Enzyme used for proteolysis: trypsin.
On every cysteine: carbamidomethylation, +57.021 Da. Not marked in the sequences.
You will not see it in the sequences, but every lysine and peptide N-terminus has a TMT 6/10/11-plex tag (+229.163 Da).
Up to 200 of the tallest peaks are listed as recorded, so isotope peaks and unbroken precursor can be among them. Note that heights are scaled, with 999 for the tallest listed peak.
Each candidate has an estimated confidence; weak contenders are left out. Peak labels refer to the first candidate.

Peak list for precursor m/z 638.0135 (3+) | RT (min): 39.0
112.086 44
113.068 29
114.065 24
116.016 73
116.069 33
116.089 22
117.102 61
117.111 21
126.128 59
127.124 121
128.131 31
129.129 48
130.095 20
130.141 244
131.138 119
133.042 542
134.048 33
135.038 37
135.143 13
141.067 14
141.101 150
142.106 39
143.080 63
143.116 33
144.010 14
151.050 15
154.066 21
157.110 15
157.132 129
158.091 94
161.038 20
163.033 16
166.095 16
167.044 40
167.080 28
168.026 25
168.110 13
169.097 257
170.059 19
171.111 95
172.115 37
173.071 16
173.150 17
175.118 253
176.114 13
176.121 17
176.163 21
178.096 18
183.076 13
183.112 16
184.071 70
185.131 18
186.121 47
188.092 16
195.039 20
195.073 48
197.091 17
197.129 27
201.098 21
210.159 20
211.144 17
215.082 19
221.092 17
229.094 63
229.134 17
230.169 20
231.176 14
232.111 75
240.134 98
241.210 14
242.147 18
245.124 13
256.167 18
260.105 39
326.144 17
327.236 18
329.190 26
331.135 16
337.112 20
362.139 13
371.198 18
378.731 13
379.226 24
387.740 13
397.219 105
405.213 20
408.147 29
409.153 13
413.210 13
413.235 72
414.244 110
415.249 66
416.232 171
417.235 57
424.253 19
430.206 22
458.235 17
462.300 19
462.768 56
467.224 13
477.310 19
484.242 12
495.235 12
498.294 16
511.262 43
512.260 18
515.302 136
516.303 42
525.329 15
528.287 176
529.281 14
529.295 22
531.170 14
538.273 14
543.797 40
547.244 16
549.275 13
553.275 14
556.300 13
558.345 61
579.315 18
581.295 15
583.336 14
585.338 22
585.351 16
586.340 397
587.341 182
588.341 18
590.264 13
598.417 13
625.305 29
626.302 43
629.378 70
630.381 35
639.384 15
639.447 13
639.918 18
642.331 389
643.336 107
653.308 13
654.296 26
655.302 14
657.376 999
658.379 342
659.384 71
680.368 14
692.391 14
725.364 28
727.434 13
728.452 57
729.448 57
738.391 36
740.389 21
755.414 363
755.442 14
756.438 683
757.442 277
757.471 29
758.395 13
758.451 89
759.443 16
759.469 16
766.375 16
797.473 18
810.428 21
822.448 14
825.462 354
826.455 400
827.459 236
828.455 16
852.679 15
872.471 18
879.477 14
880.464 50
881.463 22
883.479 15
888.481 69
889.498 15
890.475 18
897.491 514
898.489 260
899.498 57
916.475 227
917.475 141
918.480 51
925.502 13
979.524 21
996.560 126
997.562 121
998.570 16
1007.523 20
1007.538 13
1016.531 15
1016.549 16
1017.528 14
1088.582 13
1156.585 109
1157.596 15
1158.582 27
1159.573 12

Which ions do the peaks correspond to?
- 175.118: y1 +R
- 414.244: y4 +PAA
- 528.287: y5 +N
- 642.331: y6 +N
- 755.414: y7 +L
- 826.455: y8 +A
- 897.491: y9 +A
- 996.560: y10 +V
- 1156.585: y11 +C
- 416.232: b2 +AD
- 515.302: b3 +V
- 586.340: b4 +A
- 657.376: b5 +A
- 756.438: b6 +V
- 916.475: b7 +C
- 157.110: y1-H2O
- 158.091: y1-NH3
- 397.219: y4-NH3
- 511.262: y5-NH3
- 625.305: y6-NH3
- 738.391: y7-NH3
- 405.213: y8-NH3 2+
- 880.464: y9-NH3
- 979.524: y10-NH3
- 740.389: y15-NH3 2+
- 558.345: a4
- 629.378: a5
- 728.452: a6
- 888.481: a7
- 141.101: internal PA-CO
- 143.080: internal AA
- 143.116: internal VA-CO
- 169.097: internal PA
- 171.111: internal VA
- 201.098: internal NN-CO
- 229.094: internal NN
- 232.111: internal VC-CO
- 240.134: internal PAA
- 256.167: internal AAL
- 260.105: internal VC
- 326.144: internal NNP
- 112.086: R-NH3 immonium
- 133.042: C(cam) immonium
- 230.169: cleaved tag
- 126.128: tag reporter
- 127.124: tag reporter
- 128.131: tag reporter
- 129.129: tag reporter
- 130.141: tag reporter
- 131.138: tag reporter
- 134.048: C(cam) immonium isotope
- 142.106: internal PA-CO isotope
- 176.121: y1 isotope
- 415.249: y4 isotope
- 417.235: b2 isotope
- 516.303: b3 isotope
- 529.295: y5 isotope
- 587.341: b4 isotope
- 588.341: b4 2nd isotope
- 630.381: a5 isotope
- 643.336: y6 isotope
- 658.379: b5 isotope
- 659.384: b5 2nd isotope
- 757.442: b6 isotope
- 758.451: b6 2nd isotope
- 827.459: y8 isotope
- 828.455: y8 2nd isotope
- 881.463: y9-NH3 isotope
- 898.489: y9 isotope
- 899.498: y9 2nd isotope
- 917.475: b7 isotope
- 918.480: b7 2nd isotope
- 997.562: y10 isotope
- 998.570: y10 2nd isotope
- 1157.596: y11 isotope

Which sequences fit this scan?
ADVAAVCVAALNNPAAR
Confidence: very high, 99%